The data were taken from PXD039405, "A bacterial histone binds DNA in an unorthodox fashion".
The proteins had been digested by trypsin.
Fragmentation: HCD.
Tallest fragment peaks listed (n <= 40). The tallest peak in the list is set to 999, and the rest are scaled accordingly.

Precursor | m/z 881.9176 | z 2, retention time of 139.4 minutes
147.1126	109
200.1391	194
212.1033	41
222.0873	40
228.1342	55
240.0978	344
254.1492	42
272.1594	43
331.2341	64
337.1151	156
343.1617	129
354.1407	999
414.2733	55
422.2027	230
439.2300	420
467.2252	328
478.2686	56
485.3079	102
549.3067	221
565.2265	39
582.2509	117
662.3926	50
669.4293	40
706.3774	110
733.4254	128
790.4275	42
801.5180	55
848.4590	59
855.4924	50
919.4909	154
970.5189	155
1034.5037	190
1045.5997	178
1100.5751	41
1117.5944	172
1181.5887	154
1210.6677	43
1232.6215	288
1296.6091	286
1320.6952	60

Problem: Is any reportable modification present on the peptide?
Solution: Yes, report cyclisation to pyroglutamate on the N-terminus and oxidation on M13.

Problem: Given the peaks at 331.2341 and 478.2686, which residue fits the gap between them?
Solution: The match is methionine (M) with oxidation: gap 147.0345, residue mass 147.0354.

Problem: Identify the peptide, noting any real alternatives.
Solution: (-17.03)-QQNIDFDADALAM(+15.99)ALK
Est. probability: 0.99

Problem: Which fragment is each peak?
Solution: y1 = 147.1126, y3 = 331.2341, y4 = 478.2686, y5 = 549.3067, y6 = 662.3926, y7 = 733.4254, y8 = 848.4590, y9 = 919.4909, y11 = 1181.5887, y12 = 1296.6091, b2 = 240.0978, b3 = 354.1407, b4 = 467.2252, b5 = 582.2509, y4-CH4SO = 414.2733, y5-CH4SO = 485.3079, y7-CH4SO = 669.4293, y9-CH4SO = 855.4924, y10-CH4SO = 970.5189, y11-CH4SO = 1117.5944, y12-CH4SO = 1232.6215, b2-H2O = 222.0873, b3-NH3 = 337.1151, b5-NH3 = 565.2265, a2 = 212.1033, a4 = 439.2300, int. NI-CO = 200.1391, int. NI = 228.1342, int. NID = 343.1617

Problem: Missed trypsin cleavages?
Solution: Zero.

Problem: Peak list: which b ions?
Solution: b2, b3, b4 and b5.

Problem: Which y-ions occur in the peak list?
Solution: y1, y3, y4, y5, y6, y7, y8, y9, y11 and y12.

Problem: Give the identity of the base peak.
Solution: The signal at m/z 354.1407 is annotated b3: the first 3 residues (QQN), charge 1+.